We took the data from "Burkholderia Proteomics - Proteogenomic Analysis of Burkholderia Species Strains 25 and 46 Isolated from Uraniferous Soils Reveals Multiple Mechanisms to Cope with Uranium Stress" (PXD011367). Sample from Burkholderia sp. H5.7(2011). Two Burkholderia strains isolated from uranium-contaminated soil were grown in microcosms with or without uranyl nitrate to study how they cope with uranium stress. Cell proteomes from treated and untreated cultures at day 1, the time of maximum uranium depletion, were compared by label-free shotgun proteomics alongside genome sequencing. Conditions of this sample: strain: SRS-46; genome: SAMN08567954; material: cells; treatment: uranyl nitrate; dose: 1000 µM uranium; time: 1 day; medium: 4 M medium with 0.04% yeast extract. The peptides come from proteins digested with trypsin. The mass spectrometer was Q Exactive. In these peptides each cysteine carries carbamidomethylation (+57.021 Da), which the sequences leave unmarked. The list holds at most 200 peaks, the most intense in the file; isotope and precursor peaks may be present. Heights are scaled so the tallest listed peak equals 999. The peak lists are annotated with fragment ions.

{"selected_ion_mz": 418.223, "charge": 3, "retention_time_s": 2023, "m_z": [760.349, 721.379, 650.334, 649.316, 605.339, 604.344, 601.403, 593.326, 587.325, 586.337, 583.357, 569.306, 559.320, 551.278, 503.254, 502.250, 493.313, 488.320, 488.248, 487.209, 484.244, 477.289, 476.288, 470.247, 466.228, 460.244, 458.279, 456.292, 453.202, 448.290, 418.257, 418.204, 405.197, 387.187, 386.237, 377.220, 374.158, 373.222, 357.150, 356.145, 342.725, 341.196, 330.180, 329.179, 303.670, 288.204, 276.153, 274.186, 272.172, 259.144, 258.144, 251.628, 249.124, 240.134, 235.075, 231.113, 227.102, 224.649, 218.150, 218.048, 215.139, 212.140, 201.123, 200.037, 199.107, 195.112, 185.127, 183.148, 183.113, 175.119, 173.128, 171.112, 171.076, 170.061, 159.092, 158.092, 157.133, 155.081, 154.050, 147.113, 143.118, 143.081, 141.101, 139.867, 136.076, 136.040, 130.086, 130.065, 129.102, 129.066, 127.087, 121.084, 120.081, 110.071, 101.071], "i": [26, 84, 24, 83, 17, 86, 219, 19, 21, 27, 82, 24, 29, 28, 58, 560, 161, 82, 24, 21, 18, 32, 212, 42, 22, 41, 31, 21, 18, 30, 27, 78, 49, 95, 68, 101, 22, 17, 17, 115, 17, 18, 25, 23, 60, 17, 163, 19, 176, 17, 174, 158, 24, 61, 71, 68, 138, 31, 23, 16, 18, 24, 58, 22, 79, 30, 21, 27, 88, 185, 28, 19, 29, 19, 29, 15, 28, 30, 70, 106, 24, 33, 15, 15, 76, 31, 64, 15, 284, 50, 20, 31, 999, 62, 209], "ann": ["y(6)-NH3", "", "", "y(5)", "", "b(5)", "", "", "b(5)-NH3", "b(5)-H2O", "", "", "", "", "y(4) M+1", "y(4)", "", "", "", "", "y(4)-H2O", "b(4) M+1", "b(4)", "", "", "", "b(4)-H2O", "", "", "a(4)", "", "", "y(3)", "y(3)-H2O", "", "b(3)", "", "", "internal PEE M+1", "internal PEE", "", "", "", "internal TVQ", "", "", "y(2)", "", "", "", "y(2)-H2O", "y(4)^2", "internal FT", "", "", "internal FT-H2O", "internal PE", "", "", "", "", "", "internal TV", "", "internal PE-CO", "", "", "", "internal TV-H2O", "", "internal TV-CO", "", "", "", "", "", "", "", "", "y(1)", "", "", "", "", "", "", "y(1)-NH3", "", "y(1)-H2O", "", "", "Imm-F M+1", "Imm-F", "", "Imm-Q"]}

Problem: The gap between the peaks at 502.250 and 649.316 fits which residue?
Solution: The match is phenylalanine (F): gap 147.066, residue mass 147.068.

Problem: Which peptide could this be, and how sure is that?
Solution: KFTVQFPEEK
Probability: 99%

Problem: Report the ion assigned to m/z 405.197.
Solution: m/z 405.197 is y(3): the last 3 residues (EEK), charge 1+.

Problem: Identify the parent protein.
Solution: NADH-quinone oxidoreductase subunit I (nuoI, A0A104K4R4, Burkholderia ubonensis), residues 31 to 40; the same sequence is also encoded elsewhere (other genes: 1).

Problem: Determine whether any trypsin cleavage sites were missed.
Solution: Count: 1. Location: after K1.